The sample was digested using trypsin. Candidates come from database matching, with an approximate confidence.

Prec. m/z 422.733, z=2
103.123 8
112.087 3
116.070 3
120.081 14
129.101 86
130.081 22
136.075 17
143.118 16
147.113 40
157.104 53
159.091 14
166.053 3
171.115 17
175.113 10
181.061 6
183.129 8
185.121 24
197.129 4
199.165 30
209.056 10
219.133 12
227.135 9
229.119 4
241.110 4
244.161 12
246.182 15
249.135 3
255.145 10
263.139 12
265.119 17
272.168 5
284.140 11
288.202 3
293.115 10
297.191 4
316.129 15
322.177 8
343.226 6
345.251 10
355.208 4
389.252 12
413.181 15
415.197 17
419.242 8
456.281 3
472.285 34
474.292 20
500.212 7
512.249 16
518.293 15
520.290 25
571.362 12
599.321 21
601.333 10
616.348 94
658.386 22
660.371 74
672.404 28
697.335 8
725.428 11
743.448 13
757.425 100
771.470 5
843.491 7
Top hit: SPWEVVK (very high)
Modified residues: none
Backbone bonds with an ion: 6 of 6
Order not shown by the fragments: none
What each peak is:
129.10: y1-H2O
147.11: y1
159.09: imm(W)
246.18: y2
322.18: y5-NH3++
345.25: y3
413.18: int. PWE
415.20: int. WEV
456.28: y4-H2O
474.29: y4
500.21: b4
512.25: int. PWEV
660.37: y5
757.43: y6